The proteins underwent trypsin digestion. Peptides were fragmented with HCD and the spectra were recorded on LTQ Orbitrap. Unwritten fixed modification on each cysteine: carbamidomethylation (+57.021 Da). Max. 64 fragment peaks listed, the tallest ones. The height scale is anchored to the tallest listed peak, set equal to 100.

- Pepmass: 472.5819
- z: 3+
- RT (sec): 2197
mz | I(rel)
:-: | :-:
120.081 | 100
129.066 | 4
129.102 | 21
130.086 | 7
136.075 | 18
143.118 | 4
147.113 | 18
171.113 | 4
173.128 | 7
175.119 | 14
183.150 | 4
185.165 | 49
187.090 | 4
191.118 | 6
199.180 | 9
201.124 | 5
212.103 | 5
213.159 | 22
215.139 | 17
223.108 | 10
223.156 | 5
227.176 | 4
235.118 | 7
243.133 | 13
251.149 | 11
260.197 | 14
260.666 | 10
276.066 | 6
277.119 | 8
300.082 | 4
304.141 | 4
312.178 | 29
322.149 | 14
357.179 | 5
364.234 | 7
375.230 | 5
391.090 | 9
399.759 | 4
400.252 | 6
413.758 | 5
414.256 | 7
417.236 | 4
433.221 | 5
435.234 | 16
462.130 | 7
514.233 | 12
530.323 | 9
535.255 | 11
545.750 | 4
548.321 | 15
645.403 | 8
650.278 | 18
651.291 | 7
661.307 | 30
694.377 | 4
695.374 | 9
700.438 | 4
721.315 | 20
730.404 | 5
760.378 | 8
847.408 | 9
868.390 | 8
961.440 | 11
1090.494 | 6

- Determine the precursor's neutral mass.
  From (m/z − 1.00728) × 3 we get 1414.724 Da.

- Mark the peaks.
  175.119 (y1 +R); 312.178 (y2 +H); 514.233 (y4 +SD); 661.307 (y5 +F); 760.378 (y6 +V); 847.408 (y7 +S); 961.440 (y8 +N); 1090.494 (y9 +E); 545.750 (y9++); 213.159 (b2 +IV); 322.149 (y5-H2O++); 185.165 (a2); 215.139 (int(LE-CO)); 243.133 (int(LE)); 357.179 (int(LEN)); 120.081 (imm. F)

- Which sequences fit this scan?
  IVLENSVFSDHR
Est. probability: 99%